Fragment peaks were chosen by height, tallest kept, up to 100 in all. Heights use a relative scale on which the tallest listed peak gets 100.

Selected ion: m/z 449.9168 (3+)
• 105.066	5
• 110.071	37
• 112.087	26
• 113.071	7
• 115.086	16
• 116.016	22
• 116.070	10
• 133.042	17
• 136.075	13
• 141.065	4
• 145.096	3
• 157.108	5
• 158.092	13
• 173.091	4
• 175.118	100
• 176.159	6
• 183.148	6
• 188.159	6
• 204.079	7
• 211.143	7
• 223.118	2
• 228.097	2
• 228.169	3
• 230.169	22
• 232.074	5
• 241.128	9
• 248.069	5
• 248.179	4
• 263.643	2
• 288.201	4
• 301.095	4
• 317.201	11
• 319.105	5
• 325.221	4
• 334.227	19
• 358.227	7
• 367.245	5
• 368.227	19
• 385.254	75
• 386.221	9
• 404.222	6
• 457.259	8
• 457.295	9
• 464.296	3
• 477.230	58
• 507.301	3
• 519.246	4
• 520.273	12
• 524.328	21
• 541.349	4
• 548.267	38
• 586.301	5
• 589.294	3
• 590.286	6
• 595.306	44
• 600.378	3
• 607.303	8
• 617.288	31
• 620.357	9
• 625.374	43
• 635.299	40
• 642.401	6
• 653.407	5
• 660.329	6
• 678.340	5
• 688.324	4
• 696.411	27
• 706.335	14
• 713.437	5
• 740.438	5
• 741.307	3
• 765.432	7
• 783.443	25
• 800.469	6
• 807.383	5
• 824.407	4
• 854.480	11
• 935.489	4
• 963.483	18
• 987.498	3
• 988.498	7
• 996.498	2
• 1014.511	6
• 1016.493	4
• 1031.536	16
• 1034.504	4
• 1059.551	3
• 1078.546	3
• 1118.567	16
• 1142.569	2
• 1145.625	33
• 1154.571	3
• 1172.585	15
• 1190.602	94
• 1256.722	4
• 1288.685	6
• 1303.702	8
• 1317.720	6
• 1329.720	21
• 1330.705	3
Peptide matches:
1) [TMT6plex]-SC[Carbamidomethyl]ASATRPLR | 99%
Modified residues: a TMT 6/10/11-plex tag on the N-terminus and carbamidomethylation on C2
Elemental formula: C52[13C]4H99N18[15N]O17S
Calculated monoisotopic mass: 1346.7292 Da
Explained intensity: 57%
Bond coverage: 9 of 9
Organism: Nematostella vectensis
Interpreted peaks:
ion	m/z
imm R-NH3	112.09
imm C(cam)	133.04
AT-CO internal	145.10
y1-H2O	157.11
y1-NH3	158.09
AT internal	173.09
y1	175.12
PL-CO internal	183.15
C[Carbamidomethyl]A-CO internal	204.08
PL internal	211.14
whole tag	230.17
C[Carbamidomethyl]A internal	232.07
y2	288.20
C[Carbamidomethyl]AS-H2O internal	301.10
b1	317.20
C[Carbamidomethyl]AS internal	319.11
y3-H2O	367.25
y3-NH3	368.23
y3	385.25
b2	477.23
a3	520.27
y4-NH3	524.33
y4	541.35
b3	548.27
a4	607.30
b4-H2O	617.29
y5-NH3	625.37
b4	635.30
y5	642.40
a5	678.34
b5-H2O	688.32
y6-NH3	696.41
b5	706.34
y6	713.44
y7-NH3	783.44
y7	800.47
b6	807.38
y8-NH3	854.48
a7	935.49
b7	963.48
y9-NH3	1014.51
y9	1031.54

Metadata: This sample is of Nematostella vectensis origin. The sample: material: decellularized mesoglea (extracellular matrix). The proteins had been digested by trypsin. MS instrument: Q Exactive.